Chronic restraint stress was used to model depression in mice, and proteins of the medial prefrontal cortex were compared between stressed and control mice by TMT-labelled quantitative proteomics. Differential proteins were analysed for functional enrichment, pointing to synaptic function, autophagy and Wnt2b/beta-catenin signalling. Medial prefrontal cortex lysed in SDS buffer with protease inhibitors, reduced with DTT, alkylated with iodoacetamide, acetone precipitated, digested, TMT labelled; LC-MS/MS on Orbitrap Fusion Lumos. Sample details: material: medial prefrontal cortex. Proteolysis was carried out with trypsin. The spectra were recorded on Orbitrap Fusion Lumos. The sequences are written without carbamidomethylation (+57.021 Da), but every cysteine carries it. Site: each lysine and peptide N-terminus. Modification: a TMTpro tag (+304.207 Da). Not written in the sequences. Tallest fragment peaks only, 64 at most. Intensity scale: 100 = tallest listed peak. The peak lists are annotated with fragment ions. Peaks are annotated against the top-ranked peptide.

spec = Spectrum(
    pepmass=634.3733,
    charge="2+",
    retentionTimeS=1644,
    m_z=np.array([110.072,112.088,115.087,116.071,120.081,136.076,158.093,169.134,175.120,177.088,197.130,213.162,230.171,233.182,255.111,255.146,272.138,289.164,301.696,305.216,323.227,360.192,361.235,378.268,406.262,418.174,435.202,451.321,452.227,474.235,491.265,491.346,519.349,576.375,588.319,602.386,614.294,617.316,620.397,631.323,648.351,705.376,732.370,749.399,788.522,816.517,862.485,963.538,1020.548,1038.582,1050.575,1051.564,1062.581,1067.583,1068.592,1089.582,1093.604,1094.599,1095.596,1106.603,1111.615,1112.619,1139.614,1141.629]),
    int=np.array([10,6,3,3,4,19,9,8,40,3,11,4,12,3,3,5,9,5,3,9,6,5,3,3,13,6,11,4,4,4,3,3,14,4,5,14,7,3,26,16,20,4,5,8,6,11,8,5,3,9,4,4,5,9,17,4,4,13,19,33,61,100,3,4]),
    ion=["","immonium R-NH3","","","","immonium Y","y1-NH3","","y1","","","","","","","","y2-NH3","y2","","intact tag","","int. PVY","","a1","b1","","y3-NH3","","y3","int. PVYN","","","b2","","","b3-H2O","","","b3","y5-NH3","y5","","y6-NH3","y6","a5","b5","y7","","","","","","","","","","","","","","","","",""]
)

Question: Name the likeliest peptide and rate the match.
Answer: TITPVYNR
Certainty: 99%

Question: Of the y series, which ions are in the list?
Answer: y1, y2, y3, y5, y6 and y7.